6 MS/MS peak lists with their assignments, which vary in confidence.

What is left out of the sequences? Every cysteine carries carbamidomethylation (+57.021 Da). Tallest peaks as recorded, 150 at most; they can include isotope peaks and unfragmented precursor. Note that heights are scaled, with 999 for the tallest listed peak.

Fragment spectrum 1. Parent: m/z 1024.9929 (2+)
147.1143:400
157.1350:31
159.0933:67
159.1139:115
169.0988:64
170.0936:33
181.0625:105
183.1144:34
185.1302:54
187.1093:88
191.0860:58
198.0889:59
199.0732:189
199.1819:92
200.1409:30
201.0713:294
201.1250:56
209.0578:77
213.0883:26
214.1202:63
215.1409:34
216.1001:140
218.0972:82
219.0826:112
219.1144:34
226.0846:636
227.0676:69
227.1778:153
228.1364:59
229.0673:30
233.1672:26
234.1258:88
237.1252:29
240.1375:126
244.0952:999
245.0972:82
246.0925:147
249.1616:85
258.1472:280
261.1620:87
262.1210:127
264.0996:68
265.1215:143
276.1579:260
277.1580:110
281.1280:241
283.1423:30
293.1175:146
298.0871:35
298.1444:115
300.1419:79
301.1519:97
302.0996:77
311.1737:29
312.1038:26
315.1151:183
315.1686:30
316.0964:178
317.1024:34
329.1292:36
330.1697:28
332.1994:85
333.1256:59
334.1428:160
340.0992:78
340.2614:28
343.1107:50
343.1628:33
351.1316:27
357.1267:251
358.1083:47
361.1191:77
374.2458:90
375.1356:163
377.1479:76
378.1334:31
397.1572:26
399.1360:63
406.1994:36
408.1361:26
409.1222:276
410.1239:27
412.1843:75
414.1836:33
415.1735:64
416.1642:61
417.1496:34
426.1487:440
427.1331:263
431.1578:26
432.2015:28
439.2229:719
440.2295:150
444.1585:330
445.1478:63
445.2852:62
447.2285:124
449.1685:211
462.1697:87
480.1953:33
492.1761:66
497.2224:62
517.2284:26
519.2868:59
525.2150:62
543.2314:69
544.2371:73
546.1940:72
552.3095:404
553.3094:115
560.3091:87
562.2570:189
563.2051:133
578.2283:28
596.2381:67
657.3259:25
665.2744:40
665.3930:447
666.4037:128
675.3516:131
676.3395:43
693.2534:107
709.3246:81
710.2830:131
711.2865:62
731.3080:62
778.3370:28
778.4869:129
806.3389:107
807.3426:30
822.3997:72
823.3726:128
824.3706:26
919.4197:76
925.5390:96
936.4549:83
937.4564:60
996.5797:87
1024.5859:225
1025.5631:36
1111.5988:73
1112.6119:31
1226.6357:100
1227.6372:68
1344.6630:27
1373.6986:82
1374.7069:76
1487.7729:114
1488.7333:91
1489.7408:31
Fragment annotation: 147.1143 = y1, 276.1579 = y2, 439.2229 = y3, 552.3095 = y4, 665.3930 = y5, 778.4869 = y6, 925.5390 = y7, 996.5797 = y8, 1111.5988 = y9, 1226.6357 = y10, 1373.6986 = y11, 1488.7333 = y12, 244.0952 = b2, 375.1356 = b3, 462.1697 = b4, 258.1472 = y2-H2O, 226.0846 = b2-H2O, 227.0676 = b2-NH3, 357.1267 = b3-H2O, 358.1083 = b3-NH3, 444.1585 = b4-H2O, 445.1478 = b4-NH3, 543.2314 = b5-H2O, 216.1001 = a2, 159.1139 = int SV-CO, 169.0988 = int SV-H2O, 187.1093 = int SV, 191.0860 = int MS-CO, 199.1819 = int IL-CO, 201.0713 = int MS-H2O, 218.0972 = int NM-CO, 219.0826 = int MS, 219.1144 = int AF, 227.1778 = int IL, 233.1672 = int FI-CO, 246.0925 = int NM, 249.1616 = int IY-CO, 261.1620 = int FI, 265.1215 = int YE-CO, 277.1580 = int IY, 293.1175 = int YE, 302.0996 = int DDA, 315.1151 = int NMS-H2O, 332.1994 = int AFI, 333.1256 = int NMS, 334.1428 = int DAF, 340.2614 = int ILI, 374.2458 = int FIL, 378.1334 = int N[Deamidated]FD, 406.1994 = int IYE, 432.2015 = int NMSV, 445.2852 = int AFIL, 447.2285 = int DAFI, 449.1685 = int FDDA, 519.2868 = int LIYE, 245.0972 = b2 isotope, 440.2295 = y3 isotope, 553.3094 = y4 isotope, 666.4037 = y5 isotope, 1112.6119 = y9 isotope, 1227.6372 = y10 isotope, 1374.7069 = y11 isotope, 1489.7408 = y12 isotope
First choice: ENMSVN[Deamidated]FDDAFILIYEK
Confidence: 0.55
Also possible: ENMSVNFDDAFILIYEK selected as M+1 (prob. 0.40)
A deamidated peptide is hard to tell from a heavier isotope of the unmodified one.

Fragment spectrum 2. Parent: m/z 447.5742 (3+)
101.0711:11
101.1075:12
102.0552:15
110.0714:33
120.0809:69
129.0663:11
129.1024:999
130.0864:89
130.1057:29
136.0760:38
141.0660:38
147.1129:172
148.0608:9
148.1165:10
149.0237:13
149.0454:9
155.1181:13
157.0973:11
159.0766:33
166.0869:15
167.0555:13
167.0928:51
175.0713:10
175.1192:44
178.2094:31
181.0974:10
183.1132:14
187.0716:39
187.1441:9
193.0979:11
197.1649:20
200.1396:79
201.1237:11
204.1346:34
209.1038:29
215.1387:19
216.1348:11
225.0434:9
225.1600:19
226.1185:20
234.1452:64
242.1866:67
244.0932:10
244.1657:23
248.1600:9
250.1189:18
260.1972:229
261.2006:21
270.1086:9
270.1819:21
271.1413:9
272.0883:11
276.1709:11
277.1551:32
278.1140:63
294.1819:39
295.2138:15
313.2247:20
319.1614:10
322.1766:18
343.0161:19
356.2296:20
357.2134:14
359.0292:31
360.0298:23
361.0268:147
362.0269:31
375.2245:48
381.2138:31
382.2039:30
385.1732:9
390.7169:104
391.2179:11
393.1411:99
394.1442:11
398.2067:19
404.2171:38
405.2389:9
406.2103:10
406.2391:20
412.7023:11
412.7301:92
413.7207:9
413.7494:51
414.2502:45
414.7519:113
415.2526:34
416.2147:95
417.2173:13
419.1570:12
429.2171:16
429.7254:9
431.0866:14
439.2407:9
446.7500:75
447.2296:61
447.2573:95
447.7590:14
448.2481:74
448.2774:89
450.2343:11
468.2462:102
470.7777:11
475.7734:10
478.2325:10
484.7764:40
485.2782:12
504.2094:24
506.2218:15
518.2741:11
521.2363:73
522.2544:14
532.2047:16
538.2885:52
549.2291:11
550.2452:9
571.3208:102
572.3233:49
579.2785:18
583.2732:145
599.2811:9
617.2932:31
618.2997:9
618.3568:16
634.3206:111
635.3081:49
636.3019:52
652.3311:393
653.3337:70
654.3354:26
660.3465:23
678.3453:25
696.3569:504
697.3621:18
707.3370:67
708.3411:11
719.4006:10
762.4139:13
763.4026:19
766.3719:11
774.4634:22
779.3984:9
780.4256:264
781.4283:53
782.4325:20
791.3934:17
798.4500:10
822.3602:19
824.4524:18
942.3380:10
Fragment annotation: 147.1129 = y1, 260.1972 = y2, 375.2245 = y3, 538.2885 = y4, 652.3311 = y5, 780.4256 = y6, 390.7169 = y6 2+, 129.1024 = y1-H2O, 130.0864 = y1-NH3, 242.1866 = y2-H2O, 357.2134 = y3-H2O, 634.3206 = y5-H2O, 635.3081 = y5-NH3, 762.4139 = y6-H2O, 763.4026 = y6-NH3, 382.2039 = y6-NH3 2+, 356.2296 = int NKI, 393.1411 = int NYD, 406.2103 = int KNY, 506.2218 = int NYDL, 521.2363 = int KNYD, 101.1075 = K immonium, 136.0760 = Y immonium, 130.1057 = y1-H2O isotope, 148.1165 = y1 isotope, 261.2006 = y2 isotope, 391.2179 = y6 2+ isotope, 394.1442 = int NYD isotope, 653.3337 = y5 isotope, 654.3354 = y5 2nd isotope, 781.4283 = y6 isotope, 782.4325 = y6 2nd isotope
First choice: [Acetyl]-YNKIKNYDLK
Confidence: 0.90
Also possible: -
Modified residues: acetylation on the N-terminus | Theoretical neutral mass: 1339.7136 Da | Precursor error: -9.6 ppm | Order not fixed by the main ion series: Y1-I4

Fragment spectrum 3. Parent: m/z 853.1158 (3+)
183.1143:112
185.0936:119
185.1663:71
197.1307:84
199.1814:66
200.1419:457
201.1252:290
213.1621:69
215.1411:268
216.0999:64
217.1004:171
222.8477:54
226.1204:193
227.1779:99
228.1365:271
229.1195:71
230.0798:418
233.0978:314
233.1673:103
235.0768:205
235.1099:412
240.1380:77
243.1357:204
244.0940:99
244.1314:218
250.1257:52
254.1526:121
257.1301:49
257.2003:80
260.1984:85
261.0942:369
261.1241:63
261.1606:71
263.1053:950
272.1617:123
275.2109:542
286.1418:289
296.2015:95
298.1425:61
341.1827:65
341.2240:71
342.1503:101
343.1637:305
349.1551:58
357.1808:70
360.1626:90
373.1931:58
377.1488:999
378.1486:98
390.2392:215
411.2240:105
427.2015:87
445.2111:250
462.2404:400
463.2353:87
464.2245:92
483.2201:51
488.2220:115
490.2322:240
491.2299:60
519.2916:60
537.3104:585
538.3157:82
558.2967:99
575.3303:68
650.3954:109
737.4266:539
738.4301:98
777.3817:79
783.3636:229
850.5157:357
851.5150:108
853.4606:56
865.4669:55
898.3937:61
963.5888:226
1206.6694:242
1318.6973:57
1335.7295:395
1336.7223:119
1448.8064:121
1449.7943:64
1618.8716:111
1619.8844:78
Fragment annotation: 275.2109 = y2, 390.2392 = y3, 537.3104 = y4, 650.3954 = y5, 737.4266 = y6, 850.5157 = y7, 963.5888 = y8, 1206.6694 = y10, 1335.7295 = y11, 1448.8064 = y12, 263.1053 = b2, 377.1488 = b3, 490.2322 = b4, 257.2003 = y2-H2O, 519.2916 = y4-H2O, 1318.6973 = y11-NH3, 1618.8716 = y14-CH4SO, 235.1099 = a2, 349.1551 = a3, 462.2404 = a4, 183.1143 = int IS-H2O, 197.1307 = int LT-H2O, 199.1814 = int LL-CO, 200.1419 = int NL-CO, 201.1252 = int IS, 215.1411 = int LT, 216.0999 = int EN-CO, 227.1779 = int LL, 228.1365 = int NL, 230.0798 = int DN, 233.1673 = int IF-CO, 235.0768 = int SM[Oxidation], 243.1357 = int IE, 244.0940 = int EN, 244.1314 = int DK, 254.1526 = int LTG-H2O, 261.1606 = int IF, 272.1617 = int LTG, 341.2240 = int NLL, 343.1637 = int DNL, 357.1808 = int IEN, 378.1486 = b3 isotope, 491.2299 = b4 isotope, 538.3157 = y4 isotope, 738.4301 = y6 isotope, 851.5150 = y7 isotope, 1336.7223 = y11 isotope, 1449.7943 = y12 isotope, 1619.8844 = y14-CH4SO isotope
First choice: FDNLLTGISM[Oxidation]IENEILSIFDKK selected as M+1
Confidence: 0.99
Also possible: -
Modified residues: oxidation on M10 | Theoretical neutral mass: 2555.3193 Da | Order not fixed by the main ion series: F1-D2, L5-M10, N13-E14

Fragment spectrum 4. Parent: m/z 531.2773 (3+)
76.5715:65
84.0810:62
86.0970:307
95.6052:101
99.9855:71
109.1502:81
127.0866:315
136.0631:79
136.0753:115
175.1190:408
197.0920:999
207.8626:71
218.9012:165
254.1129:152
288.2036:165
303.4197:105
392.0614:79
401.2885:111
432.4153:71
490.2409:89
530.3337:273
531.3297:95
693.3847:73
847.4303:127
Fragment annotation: -
First choice: unidentified

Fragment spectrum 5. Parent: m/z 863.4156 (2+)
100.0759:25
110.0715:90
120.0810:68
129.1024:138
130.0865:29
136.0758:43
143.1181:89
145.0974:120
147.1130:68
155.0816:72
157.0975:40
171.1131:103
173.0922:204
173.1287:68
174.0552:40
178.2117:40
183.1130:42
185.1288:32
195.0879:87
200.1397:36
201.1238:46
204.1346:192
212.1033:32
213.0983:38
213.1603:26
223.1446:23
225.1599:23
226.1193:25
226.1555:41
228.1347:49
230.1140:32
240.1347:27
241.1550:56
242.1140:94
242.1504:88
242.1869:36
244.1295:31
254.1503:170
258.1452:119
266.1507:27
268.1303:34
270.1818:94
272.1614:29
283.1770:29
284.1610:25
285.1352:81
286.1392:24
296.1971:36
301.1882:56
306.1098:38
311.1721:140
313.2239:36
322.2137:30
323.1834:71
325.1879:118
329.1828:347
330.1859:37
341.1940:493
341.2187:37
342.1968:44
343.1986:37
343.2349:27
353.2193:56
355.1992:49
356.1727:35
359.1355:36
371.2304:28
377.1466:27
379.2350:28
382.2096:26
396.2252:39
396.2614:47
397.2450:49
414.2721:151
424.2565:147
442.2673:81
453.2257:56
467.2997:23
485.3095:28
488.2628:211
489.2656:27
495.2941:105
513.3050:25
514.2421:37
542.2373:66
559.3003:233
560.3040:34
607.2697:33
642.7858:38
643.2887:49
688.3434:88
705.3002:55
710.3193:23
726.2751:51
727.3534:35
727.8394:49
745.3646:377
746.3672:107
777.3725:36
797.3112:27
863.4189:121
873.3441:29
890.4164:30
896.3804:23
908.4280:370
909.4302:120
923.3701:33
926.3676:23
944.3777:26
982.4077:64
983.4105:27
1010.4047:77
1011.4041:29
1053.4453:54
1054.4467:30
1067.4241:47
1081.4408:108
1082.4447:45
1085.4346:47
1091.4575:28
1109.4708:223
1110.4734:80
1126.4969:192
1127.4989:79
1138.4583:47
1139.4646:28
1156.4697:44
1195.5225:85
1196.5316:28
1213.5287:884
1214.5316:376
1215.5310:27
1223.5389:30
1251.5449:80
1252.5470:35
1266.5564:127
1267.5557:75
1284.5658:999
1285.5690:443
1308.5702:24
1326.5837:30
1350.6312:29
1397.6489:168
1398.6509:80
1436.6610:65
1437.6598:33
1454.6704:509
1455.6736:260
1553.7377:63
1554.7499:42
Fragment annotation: -
First choice: no confident match

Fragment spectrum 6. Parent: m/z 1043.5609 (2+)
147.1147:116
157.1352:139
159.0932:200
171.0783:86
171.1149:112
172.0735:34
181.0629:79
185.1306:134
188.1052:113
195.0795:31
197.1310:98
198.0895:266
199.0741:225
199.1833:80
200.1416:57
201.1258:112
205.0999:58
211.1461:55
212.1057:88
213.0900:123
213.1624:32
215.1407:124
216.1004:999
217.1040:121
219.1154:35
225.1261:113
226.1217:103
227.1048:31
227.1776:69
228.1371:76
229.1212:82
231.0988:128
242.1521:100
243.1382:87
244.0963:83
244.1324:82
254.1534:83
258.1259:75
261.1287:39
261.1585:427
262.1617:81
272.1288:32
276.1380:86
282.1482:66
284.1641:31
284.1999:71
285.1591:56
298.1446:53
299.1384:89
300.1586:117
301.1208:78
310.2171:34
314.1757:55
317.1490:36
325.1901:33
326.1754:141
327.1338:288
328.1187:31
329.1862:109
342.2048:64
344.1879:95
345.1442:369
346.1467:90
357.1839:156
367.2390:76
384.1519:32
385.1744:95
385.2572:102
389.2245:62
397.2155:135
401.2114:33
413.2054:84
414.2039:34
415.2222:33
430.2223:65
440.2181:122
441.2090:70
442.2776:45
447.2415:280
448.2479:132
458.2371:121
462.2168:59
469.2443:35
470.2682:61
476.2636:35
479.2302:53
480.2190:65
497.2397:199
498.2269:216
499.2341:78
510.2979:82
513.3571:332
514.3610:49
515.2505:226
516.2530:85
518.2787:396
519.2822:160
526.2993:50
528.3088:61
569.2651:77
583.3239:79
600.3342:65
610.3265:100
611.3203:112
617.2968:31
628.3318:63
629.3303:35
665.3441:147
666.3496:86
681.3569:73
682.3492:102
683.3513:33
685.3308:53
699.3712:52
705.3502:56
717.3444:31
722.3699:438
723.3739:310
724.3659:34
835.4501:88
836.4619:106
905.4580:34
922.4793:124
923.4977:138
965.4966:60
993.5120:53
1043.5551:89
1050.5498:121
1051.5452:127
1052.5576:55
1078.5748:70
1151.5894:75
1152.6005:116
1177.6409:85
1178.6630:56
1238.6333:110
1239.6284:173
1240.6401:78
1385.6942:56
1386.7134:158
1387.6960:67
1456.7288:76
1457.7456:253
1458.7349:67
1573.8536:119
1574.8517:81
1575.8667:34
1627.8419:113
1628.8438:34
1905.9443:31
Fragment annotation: -
First choice: not identified

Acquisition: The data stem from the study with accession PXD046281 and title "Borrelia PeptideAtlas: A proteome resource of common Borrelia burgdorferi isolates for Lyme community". Organism(s): Borreliella burgdorferi.